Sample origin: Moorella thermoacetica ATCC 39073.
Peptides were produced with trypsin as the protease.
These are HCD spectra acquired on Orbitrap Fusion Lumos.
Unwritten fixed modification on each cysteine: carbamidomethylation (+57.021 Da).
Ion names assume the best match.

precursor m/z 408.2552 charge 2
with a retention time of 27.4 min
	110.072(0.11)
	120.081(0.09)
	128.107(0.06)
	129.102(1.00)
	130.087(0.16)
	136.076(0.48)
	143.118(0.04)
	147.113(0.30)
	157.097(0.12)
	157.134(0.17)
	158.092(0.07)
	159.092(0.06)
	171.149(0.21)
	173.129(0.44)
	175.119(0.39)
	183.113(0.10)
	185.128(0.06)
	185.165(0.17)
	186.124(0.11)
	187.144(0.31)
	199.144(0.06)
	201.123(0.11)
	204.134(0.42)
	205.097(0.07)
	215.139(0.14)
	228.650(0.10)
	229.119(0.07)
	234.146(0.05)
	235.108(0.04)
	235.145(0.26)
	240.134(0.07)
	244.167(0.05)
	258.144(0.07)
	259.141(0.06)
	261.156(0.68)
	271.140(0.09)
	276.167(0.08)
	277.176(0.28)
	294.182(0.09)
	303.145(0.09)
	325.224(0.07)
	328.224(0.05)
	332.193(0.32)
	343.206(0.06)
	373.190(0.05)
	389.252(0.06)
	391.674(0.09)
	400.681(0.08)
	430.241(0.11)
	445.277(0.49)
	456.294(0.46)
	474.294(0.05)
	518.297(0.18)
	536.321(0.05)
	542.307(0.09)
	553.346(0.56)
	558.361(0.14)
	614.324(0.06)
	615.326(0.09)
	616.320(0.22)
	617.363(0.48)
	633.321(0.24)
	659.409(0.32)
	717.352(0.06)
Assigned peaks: 129.102 -> a_2 | 261.156 -> y_3 | 445.277 -> y_5 | 204.134 -> y_2 | 332.193 -> y_4 | 659.409 -> y_7 | 147.113 -> y_1 | 130.087 -> y_1-NH3 | 558.361 -> y_6 | 157.097 -> b_2 | 186.124 -> y_2-H2O | 258.144 -> b_3 | 240.134 -> b_3-H2O | 328.224 -> internal TIL
First choice: GVTILAGGK (prob. 99%)
Precursor mass error: +5.6 ppm | Explained intensity: 36% | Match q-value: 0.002 | Observed mass: 814.496 Da | Specificity: one end was not made by the enzyme | Residues whose order the peaks leave open: G1-V2